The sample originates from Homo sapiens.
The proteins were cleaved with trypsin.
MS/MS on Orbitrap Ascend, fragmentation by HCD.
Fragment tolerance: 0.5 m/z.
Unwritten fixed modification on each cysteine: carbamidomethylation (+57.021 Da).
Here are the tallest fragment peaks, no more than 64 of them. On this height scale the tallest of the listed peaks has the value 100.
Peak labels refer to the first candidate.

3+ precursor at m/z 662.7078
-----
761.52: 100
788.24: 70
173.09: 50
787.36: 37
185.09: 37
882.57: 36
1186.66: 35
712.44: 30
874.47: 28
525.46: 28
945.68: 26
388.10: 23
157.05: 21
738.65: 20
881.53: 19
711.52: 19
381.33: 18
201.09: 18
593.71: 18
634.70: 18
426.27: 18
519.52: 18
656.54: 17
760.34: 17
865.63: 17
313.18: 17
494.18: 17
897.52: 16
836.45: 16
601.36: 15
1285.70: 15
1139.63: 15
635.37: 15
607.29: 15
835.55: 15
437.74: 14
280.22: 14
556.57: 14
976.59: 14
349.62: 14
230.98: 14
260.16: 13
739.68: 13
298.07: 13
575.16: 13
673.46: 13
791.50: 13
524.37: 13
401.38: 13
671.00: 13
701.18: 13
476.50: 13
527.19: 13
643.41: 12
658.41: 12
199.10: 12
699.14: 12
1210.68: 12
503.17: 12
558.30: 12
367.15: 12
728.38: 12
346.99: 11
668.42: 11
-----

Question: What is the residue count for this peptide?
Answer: Residues: 18.

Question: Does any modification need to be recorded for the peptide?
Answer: Yes. To be listed: a heavy SILAC label on K18.

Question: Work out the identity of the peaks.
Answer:
- 173.09: a2
- 201.09: b2
- 298.07: b3-NH3
- 367.15: y3
- 381.33: y6(2+)
- 437.74: y7(2+)
- 527.19: y4
- 558.30: y15(3+)
- 593.71: y11(2+)
- 643.41: y12(2+)
- 761.52: y6
- 836.45: y15(2+)
- 874.47: y7
- 1186.66: y11
- 1285.70: y12

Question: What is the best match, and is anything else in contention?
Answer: TVNCLLVGAIAIPHCVLK(+8.01) (prob. 0.99)

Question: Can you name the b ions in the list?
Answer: b2.

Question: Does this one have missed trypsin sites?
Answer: Zero missed sites.

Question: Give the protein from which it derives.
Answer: Polynucleotide 5'-hydroxyl-kinase NOL9 (NOL9, Q5SY16), residues 634 to 651.

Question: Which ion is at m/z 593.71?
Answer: The peak at m/z 593.71 comes from y11(2+), that is, the last 11 residues (GAIAIPHCVLK), charge 2+.